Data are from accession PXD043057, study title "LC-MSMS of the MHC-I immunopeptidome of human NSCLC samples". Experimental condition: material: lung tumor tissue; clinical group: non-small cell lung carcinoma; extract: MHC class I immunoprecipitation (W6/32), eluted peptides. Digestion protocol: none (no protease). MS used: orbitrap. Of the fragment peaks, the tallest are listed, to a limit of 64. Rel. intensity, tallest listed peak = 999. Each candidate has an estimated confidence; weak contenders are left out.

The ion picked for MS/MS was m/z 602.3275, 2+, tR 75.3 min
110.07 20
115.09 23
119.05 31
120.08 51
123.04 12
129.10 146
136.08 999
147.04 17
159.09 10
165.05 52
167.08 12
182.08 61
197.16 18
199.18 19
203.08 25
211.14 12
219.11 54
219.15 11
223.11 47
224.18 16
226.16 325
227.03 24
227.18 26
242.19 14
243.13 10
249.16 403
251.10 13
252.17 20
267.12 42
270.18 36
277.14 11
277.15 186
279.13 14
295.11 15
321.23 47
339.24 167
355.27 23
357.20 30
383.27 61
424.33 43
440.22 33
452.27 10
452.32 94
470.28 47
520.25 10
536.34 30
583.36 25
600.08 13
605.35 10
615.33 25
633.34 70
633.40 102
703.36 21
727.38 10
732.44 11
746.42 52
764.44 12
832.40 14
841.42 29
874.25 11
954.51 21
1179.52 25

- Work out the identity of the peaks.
  imm Y: 136.08
y1: 182.08
int(LL-28): 199.18
int(PK): 226.16
int(LL): 227.18
int(KL): 242.19
a2: 249.16
int(YM-28): 267.12
b2: 277.15
int(YM): 295.11
int(PKL): 339.24
int(KLL): 355.27
int(MPK): 357.20
b3: 440.22
int(PKLL): 452.32
int(MPKL): 470.28
int(YMPK): 520.25
y4: 536.34
y5: 633.40
y6: 764.44

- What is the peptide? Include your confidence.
  YLYMPKLLY
Match confidence: almost certain, 99%
Competing matches: none close